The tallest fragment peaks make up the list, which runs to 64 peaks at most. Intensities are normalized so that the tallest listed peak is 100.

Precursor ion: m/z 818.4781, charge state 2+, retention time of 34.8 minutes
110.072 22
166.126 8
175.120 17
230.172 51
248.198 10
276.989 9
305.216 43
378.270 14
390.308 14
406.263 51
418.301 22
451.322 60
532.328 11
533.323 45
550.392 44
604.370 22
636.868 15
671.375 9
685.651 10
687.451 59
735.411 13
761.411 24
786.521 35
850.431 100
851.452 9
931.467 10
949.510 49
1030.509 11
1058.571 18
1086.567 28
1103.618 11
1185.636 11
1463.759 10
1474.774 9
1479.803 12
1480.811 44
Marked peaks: b5 at 850.431 | y1 at 451.322 | y3 at 687.451 | b6 at 949.510 | b2 at 533.323 | y2 at 550.392 | cleaved tag at 305.216 | y4 at 786.521 | b7 at 1086.567 | b1 at 418.301 | Imm-H at 110.072 | b3 at 604.370 | a7 at 1058.571 | a1 at 390.308 | b4 at 735.411 | b8 at 1185.636 | y7 at 1103.618
Best hit: (+304.21)-IDAMDVHVK(+304.21)
Probability correct: 99%
Molecular formula: C60[13C]14H124N14[15N]4O20S
Calculated monoisotopic mass: 1634.9311 Da
Intensity explained: 64%
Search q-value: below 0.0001
Source protein: Prolow-density lipoprotein receptor-related protein 1 (Lrp1, Q91ZX7)
Location: 3903-3911
Protein's organism: Mus musculus
Measured neutral mass: 1634.942 Da
Order not shown by the fragments: none

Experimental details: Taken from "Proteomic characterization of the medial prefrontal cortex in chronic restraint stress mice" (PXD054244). Sample from Mus musculus. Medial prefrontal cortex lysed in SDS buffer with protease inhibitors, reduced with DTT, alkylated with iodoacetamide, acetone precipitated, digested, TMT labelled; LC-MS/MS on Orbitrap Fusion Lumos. Conditions of this sample: material: medial prefrontal cortex. The proteins had been digested by trypsin. Instrument: Orbitrap Fusion Lumos.